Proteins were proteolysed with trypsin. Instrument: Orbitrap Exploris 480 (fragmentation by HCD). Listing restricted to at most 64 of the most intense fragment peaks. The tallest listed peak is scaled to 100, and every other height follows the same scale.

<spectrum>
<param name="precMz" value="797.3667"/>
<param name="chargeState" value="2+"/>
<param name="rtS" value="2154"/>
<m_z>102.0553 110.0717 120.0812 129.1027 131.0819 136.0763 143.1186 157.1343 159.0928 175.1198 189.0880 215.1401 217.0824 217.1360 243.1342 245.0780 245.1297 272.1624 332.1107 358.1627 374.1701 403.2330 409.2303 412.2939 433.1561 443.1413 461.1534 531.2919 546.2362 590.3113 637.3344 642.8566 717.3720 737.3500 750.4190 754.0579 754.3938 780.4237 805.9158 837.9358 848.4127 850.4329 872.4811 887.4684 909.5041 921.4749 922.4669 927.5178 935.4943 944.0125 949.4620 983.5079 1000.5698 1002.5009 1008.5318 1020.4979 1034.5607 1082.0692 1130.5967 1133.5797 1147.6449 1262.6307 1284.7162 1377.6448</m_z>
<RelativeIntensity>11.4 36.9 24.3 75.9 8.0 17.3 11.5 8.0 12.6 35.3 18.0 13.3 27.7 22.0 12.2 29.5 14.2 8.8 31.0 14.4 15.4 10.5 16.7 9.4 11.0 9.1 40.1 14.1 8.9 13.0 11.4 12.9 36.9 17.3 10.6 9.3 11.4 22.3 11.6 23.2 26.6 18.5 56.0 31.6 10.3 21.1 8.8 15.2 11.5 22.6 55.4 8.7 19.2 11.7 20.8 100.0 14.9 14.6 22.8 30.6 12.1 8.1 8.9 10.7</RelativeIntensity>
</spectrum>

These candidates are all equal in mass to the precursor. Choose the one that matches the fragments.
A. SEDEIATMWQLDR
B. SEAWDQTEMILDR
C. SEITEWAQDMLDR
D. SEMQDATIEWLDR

A, peptide SEDEIATMWQLDR.

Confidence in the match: 99%
Peak identities:
ion	m/z
y8	1020.4979
y7	949.4620
b4	461.1534
y5	717.3720
y1	175.1198
b3	332.1107
y9	1133.5797
b2	217.0824
y6	848.4127
a2	189.0880
int DEI	358.1627
y4	531.2919
imm(W)	159.0928
imm(E)	102.0553
a4	433.1561
y11	1377.6448
y3	403.2330
b4-H2O	443.1413
y10	1262.6307
Probably co-isolated: GLKIELDGTPFEIVDFQHFKPGKGGAMVR, charge 4, m/z 797.43; its peaks: b4 412.2939, y6 590.3113, y9 872.4811, b9 927.5178, y11 1147.6449